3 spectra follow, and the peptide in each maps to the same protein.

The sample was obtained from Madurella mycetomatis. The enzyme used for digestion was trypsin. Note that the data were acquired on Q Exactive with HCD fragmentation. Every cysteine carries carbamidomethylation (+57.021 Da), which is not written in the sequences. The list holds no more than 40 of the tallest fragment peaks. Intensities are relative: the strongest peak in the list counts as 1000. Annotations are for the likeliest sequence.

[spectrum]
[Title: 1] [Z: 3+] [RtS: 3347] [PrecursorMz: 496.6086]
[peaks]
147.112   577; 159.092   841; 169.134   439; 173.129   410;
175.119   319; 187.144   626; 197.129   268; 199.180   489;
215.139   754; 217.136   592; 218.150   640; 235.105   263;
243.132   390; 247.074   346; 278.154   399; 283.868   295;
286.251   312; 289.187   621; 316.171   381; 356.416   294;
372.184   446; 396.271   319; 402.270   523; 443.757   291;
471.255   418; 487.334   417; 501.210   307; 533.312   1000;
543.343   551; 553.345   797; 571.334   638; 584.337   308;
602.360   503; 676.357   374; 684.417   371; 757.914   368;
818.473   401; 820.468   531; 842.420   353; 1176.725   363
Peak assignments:
- y1, 147.112
- y2, 218.150
- y3, 289.187
- y4, 402.270
- y5, 533.312
- b3, 372.184
- b4, 471.255
- b5, 584.337
- b7, 842.420
- MLA internal, 316.171
Best candidate: KNEVIEEIMLAAK, confident

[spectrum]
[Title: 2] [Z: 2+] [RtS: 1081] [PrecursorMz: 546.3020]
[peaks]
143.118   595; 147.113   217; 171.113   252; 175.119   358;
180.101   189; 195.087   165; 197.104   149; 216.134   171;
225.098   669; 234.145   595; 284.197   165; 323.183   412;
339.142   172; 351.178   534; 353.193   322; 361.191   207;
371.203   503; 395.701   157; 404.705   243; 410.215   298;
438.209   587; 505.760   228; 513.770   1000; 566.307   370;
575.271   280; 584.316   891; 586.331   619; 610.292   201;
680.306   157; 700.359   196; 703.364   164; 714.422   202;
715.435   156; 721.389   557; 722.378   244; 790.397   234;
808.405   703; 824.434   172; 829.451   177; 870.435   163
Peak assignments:
- y1, 147.113
- y2, 234.145
- y3, 371.203
- y6, 584.316
- y7^2+, 361.191
- y8, 808.405
- y8^2+, 404.705
- b2, 171.113
- b3, 284.197
- y2-H2O, 216.134
- y3-H2O, 353.193
- y6-H2O, 566.307
- y7-H2O, 703.364
- y8-H2O, 790.397
- y8-H2O^2+, 395.701
- a2, 143.118
- HG internal, 195.087
- SH-CO internal, 197.104
- SH internal, 225.098
- SHGG internal, 339.142
- HGGV internal, 351.178
Best candidate: GLISHGGVHSK, confident

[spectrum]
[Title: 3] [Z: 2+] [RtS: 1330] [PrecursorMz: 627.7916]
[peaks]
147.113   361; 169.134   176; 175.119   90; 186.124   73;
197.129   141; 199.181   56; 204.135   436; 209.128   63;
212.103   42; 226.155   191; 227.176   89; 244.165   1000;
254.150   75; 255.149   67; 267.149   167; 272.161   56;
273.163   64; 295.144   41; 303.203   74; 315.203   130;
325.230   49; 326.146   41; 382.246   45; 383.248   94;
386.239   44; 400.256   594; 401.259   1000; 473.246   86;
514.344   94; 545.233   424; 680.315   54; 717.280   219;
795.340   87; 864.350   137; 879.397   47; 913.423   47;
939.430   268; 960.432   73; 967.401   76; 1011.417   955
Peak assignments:
- y1, 147.113
- y2, 244.165
- y9, 960.432
- b2, 295.144
- b6, 680.315
- b7, 795.340
- b9, 1011.417
- y2-H2O, 226.155
- a2, 267.149
Best candidate: FFGDGRDTDPK, confident

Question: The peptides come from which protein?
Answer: 2,3-bisphosphoglycerate-independent phosphoglycerate mutase (MMYC01_206046, A0A175VZ47).

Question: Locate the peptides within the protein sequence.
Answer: KNEVIEEIMLAAK (98-110), GLISHGGVHSK (120-130), FFGDGRDTDPK (153-163).

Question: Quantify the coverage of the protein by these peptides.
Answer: 35 out of 519 residues (7%).